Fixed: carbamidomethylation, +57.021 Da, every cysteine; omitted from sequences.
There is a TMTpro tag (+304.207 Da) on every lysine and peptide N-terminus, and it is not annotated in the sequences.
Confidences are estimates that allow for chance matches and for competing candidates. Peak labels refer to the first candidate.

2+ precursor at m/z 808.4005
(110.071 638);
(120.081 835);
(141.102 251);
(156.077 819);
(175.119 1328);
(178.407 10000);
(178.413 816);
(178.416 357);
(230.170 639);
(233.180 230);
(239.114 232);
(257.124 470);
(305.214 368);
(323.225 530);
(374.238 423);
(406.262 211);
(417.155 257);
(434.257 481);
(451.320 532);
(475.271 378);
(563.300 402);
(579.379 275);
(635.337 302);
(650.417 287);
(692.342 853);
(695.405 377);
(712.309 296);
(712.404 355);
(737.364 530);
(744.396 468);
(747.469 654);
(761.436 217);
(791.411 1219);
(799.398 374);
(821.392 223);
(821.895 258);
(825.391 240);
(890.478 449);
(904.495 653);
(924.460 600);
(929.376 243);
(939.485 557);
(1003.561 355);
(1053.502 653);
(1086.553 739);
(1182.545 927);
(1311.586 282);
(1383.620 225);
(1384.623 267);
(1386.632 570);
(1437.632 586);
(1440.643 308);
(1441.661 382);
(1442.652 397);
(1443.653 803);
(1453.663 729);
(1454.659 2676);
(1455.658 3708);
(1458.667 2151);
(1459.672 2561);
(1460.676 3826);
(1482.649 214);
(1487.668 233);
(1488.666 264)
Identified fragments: immonium F 120.081, y(1) 175.119, intact tag 305.214, a(1) 406.262, b(1) 434.257, b(2) 563.300, b(3) 692.342, y(5) 712.309, b(4) 791.411, precursor-H2O²⁺ 799.398, y(6) 825.391, b(5) 904.495, y(7) 924.460, y(8) 1053.502, y(9) 1182.545
Ranked matches:
1) EEEVITCFER, probability 0.99
Modifications: only the fixed ones | Chemical formula: C63[13C]7H111N15[15N]2O24S | Monoisotopic mass: 1614.7884 Da | Precursor error: -1.2 ppm | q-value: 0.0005 | Taxon: Homo sapiens | Precursor neutral mass: 1614.786 Da | Order not shown by the fragments: T6-E9

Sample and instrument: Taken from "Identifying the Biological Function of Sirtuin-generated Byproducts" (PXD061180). Taxon: Homo sapiens. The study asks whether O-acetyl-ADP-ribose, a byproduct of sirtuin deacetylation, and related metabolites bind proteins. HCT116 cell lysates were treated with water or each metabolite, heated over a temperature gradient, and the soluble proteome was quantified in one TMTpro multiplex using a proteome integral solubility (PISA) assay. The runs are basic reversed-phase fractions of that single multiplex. Conditions of this sample: strain: HCT116; material: cell lysate; extract: soluble fraction after 48-58 °C heat gradient; multiplexed treatments: water control, O-acetyl-ADP-ribose, ADP-ribose, nicotinamide, NAD, AMP (1 mM each). Protein digestion was performed with trypsin. The peptide ions were fragmented by HCD; the mass spectrometer was Orbitrap Fusion Lumos.